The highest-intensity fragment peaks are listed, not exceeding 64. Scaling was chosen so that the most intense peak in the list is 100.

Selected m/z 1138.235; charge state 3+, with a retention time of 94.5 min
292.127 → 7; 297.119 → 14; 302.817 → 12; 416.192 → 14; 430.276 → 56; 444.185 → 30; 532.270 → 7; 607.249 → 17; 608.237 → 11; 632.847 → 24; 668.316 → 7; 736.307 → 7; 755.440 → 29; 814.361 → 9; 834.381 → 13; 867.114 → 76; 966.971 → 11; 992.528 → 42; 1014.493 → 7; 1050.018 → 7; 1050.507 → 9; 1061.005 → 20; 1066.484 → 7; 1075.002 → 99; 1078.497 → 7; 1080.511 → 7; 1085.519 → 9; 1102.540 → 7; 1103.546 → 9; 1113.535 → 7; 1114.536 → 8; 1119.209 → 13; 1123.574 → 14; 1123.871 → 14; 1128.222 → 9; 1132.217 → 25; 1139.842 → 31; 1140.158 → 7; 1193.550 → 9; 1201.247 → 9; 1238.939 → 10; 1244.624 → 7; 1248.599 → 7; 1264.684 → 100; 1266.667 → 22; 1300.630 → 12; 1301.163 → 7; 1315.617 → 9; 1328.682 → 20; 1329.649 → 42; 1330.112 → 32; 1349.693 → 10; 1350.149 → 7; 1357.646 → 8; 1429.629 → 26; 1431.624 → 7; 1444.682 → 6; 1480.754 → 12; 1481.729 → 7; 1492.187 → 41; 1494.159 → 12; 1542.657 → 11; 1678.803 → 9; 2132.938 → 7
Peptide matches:
#1 YSSTFLDSAWRDLFSRSEPPVSEPLDVVGR | 60%
Fragment ions:
430.28 → y4
632.85 → y12 2+
755.44 → y7
814.36 → b7
966.97 → b16 2+
992.53 → y18 2+
1066.48 → b18-NH3 2+
1075.00 → b18 2+
1114.54 → b19-H2O 2+
1132.22 → precursor-H2O 3+
1264.68 → y12
1429.63 → b12
1480.75 → y14
1492.19 → b26 2+

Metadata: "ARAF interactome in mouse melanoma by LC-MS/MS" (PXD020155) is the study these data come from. organism=Mus musculus. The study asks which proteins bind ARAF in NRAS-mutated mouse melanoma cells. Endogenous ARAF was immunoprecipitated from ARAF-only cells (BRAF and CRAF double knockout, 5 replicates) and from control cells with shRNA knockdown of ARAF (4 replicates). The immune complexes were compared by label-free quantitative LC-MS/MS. Sample conditions: strain: NRAS-mutated mouse melanoma cells; material: cultured melanoma cells; medium: HAM F-12 with 10% fetal bovine serum; extract: anti-ARAF immunoprecipitation, on-bead tryptic digest. The proteins had been digested by trypsin. Instrument and fragmentation method: Q Exactive HF-X, HCD.